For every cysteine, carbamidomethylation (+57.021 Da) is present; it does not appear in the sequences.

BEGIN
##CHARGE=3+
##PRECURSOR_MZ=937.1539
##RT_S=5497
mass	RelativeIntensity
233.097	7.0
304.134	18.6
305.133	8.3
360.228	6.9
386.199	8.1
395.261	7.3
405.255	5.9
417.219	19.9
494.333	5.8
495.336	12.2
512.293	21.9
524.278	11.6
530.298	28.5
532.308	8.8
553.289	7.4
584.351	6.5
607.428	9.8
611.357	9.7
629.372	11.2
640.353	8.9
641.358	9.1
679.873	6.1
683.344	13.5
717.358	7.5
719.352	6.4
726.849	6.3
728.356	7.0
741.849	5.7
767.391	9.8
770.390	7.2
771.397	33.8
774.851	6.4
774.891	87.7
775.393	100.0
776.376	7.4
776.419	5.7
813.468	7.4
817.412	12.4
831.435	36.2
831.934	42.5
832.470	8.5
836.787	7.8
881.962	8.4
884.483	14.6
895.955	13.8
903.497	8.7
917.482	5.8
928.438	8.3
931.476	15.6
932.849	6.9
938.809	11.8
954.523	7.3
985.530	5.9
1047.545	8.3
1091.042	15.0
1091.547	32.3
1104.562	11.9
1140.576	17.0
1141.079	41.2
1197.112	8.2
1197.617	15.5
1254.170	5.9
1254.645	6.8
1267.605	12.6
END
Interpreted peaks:
* 233.097 = b2+
* 304.134 = b3+
* 360.228 = int. LVF
* 386.199 = y6++
* 417.219 = b4+
* 512.293 = y4+
* 524.278 = y8++
* 530.298 = b5+
* 611.357 = b6-H2O+
* 629.372 = b6+
* 640.353 = y5+
* 679.873 = b12++
* 717.358 = y12-H2O++
* 771.397 = y6+
* 881.962 = b16++
* 884.483 = y7+
* 895.955 = y15++
* 931.476 = precursor-NH3+++
* 1047.545 = y8+
* 1091.042 = y18++
* 1091.547 = y18++ isotope
* 1104.562 = y9+
* 1140.576 = y19++
* 1141.079 = b20-NH3++
* 1197.112 = y20++
* 1197.617 = b21-NH3++
* 1267.605 = y10+
Leading candidate: TMALLVFDKPLESPYGYLMQISHR 0.65 or TMALLVFDKPLESPYGYLMQLSHR 0.30
Neutral mass: 2808.440 Da

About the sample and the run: The sample was obtained from Adineta vaga. Sample details: material: whole animal soluble protein extract. Digested with trypsin. Acquired on timsTOF Pro.